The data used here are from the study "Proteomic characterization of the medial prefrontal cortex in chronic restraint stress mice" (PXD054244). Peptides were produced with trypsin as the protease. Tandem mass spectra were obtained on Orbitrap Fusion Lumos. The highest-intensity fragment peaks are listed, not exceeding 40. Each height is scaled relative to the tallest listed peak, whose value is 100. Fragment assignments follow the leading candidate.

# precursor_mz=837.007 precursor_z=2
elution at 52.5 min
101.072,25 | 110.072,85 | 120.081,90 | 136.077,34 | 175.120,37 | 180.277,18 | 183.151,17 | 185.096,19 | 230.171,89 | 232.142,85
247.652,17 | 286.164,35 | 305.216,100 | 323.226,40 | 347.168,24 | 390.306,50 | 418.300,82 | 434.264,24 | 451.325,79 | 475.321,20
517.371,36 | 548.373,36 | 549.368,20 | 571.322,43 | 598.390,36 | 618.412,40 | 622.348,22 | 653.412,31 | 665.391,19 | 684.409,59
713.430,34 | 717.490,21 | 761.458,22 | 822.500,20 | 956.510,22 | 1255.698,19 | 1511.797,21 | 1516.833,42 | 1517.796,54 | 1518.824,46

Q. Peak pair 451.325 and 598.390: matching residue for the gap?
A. The interval measures 147.065 and matches phenylalanine (F), residue mass 147.068.

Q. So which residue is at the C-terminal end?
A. Lysine, i.e. K.

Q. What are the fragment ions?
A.
451.33: y1+ +K(tmtpro)
598.39: y2+ +F
956.51: y5+ +GWD
1255.70: y8+ +VTV
418.30: b1+ +(tmtpro)-L
517.37: b2+ +V
618.41: b3+ +T
717.49: b4+ +V
390.31: a1+
120.08: immonium F
305.22: tag ion

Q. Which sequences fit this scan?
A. (tmtpro)-LVTVGWDFK(tmtpro)
P(correct): 0.99

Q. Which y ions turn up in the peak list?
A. y1, y2, y5 and y8.

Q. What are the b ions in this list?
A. b1, b2, b3 and b4.

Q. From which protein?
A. Guanine nucleotide-exchange factor SEC12 (Preb, Q9WUQ2), residues 210 to 218.